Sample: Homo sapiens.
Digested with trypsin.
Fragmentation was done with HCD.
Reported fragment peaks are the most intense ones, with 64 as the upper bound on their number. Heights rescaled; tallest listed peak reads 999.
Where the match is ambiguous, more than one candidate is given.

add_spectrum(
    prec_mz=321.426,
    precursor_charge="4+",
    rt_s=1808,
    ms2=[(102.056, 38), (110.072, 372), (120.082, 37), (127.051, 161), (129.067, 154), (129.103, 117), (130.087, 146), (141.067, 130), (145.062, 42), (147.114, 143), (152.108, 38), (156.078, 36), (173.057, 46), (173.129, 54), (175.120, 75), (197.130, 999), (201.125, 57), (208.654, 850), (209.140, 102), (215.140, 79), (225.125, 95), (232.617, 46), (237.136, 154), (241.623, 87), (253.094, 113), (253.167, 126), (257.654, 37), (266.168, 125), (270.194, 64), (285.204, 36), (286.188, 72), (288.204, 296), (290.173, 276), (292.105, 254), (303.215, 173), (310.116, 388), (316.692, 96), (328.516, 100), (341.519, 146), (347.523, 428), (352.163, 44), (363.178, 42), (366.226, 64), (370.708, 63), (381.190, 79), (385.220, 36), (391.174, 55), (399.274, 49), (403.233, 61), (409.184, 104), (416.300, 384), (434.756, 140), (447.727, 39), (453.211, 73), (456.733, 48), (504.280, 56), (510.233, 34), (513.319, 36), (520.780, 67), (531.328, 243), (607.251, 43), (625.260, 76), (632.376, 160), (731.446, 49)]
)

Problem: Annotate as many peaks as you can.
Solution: 147.11 -> y1+ | 303.22 -> y2+ | 416.30 -> y3+ | 208.65 -> y3++ | 531.33 -> y4+ | 266.17 -> y4++ | 632.38 -> y5+ | 316.69 -> y5++ | 731.45 -> y6+ | 366.23 -> y6++ | 434.76 -> y7++ | 290.17 -> y7+++ | 328.52 -> y8+++ | 520.78 -> y9++ | 347.52 -> y9+++ | 385.22 -> y10+++ | 129.10 -> y1-H2O+ | 130.09 -> y1-NH3+ | 285.20 -> y2-H2O+ | 286.19 -> y2-NH3+ | 399.27 -> y3-NH3+ | 513.32 -> y4-H2O+ | 257.65 -> y4-NH3++ | 225.13 -> b2-H2O+ | 102.06 -> a1+ | 215.14 -> a2+ | 145.06 -> int(GD-CO) | 173.06 -> int(GD) | 173.13 -> int(VT-CO) | 201.13 -> int(VT) | 209.14 -> int(HV-CO) | 237.14 -> int(HV) | 253.09 -> int(DH) | 270.19 -> int(LR) | 310.12 -> int(GDH) | 352.16 -> int(DHV) | 409.18 -> int(GDHV) | 453.21 -> int(DHVT) | 110.07 -> H immonium

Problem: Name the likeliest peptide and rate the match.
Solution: ELGDHVTN[Deamidated]LRK
Reliability: very high
Not ruled out: none

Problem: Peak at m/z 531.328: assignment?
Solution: m/z 531.328 is labelled y4+, which refers to the last 4 residues (NLRK), charge 1+.

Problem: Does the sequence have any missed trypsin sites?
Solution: After R10; 1 in total.

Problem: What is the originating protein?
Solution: Ferritin heavy chain (FTH1, P02794), residues 148 to 158.